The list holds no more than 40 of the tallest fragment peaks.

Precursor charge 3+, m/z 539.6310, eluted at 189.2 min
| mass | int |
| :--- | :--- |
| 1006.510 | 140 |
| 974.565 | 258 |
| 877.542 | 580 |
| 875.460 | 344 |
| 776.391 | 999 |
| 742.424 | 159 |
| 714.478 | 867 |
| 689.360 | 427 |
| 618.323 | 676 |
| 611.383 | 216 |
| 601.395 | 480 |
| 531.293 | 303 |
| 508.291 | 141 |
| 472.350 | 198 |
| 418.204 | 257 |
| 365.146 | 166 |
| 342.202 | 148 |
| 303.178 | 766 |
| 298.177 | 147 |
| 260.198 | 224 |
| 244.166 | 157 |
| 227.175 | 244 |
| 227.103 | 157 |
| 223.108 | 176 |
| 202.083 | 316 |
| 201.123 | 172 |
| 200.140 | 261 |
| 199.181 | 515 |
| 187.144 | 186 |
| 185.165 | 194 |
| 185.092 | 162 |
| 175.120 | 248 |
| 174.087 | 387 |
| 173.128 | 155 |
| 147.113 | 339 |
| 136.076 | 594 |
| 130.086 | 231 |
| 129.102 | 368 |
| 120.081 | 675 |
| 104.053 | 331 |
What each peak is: [(104.05, "Imm-M"), (173.13, "int. LS-CO"), (175.12, "y1"), (185.09, "int. SP"), (199.18, "a2"), (201.12, "int. LS"), (227.18, "b2"), (298.18, "int. LSP"), (303.18, "y2"), (418.20, "y3"), (531.29, "y4"), (611.38, "b6"), (618.32, "y5"), (689.36, "y6"), (742.42, "b7"), (776.39, "y7"), (875.46, "y8"), (1006.51, "y9")]
Candidate peptides:
1) ILSPSIMVSASIDQR - 99%
Elemental formula: C69H121N19O23S
Matched intensity: 47%
Bonds covered: 10 of 14
Protein: tRNA (34-2'-O)-methyltransferase regulator WDR6 (WDR6, Q9NNW5)
Protein positions: 1053-1067
Taxon: Homo sapiens
Precursor neutral mass: 1615.871 Da
Stretches of unproven order: S3-I6

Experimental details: The biological source of the sample is Homo sapiens. Recorded for this sample: strain: HCC1937; material: cells; extract: HLA class I bound peptides (immunoprecipitation); method: Q Exactive. The spectra were recorded with HCD fragmentation.